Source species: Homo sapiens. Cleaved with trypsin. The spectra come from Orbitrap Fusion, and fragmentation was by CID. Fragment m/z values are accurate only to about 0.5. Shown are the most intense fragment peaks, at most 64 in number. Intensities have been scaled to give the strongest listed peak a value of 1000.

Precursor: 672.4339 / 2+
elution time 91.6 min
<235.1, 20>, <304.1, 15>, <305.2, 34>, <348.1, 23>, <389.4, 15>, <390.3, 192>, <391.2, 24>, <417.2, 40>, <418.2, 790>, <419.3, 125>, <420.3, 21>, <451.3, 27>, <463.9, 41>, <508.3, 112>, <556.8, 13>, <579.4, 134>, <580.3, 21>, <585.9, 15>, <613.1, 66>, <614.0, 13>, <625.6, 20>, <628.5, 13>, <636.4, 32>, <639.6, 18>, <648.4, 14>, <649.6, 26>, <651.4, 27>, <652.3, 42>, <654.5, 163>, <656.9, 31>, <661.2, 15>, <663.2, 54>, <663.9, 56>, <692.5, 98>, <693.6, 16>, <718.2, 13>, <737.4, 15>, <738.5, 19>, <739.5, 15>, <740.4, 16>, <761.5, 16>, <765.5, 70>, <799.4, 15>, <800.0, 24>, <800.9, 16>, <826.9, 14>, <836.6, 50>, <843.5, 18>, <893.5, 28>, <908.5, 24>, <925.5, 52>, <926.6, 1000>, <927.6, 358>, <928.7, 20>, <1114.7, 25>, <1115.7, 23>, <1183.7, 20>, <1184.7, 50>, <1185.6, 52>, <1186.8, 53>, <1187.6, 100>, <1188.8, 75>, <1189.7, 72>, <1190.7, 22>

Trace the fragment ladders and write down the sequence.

The neutral mass is 1342.853 Da for the 2+ precursor at m/z 672.4339.

The y series goes from the C-terminus, and its starting value is water plus a proton (19.018):
y1 451.3: +432.3 = K(+304.21)
y2 508.3: +57.0 = G
y3 579.4: +71.1 = A
y4 692.5: +113.1 = L/I
y6 926.6: +234.1 = a gap consistent with A + Y, or F + S, or H + P, or M(+15.99) + S
The last y ion falls 417.3 short of MH+, which corresponds to L/I with the terminal +304.21

The b-ion series, read from the N-terminus, with a start of 1.007 (one proton):
b1 418.2: +417.2 = L/I with the terminal +304.21
b3 652.3: +234.1 = a gap consistent with A + Y, or F + S, or H + P, or M(+15.99) + S
b4 765.5: +113.2 = L/I
b5 836.6: +71.1 = A
b6 893.5: +56.9 = G
MH+ minus water minus the last b ion: 432.3 = K(+304.21)

Result: (+304.21)-L[gap 234.1]LAGK(+304.21), incomplete where a mass is shown. L is written for L/I.

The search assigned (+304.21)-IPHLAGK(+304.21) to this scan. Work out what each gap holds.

Gap 234.1 -> PH (234.112)
Total: 1342.858 Da calculated, 1342.853 Da from the precursor.

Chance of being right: 0.95
Annotation: 926.6 y6 | 418.2 b1 | 927.6 y6 M+1 | 390.3 a1 | 579.4 y3 | 419.3 b1 M+1 | 508.3 y2 | 692.5 y4 | 765.5 b4 | 836.6 b5 | 652.3 b3 | 463.9 y6++ | 893.5 b6 | 451.3 y1 | 580.3 y3 M+1 | 693.6 y4 M+1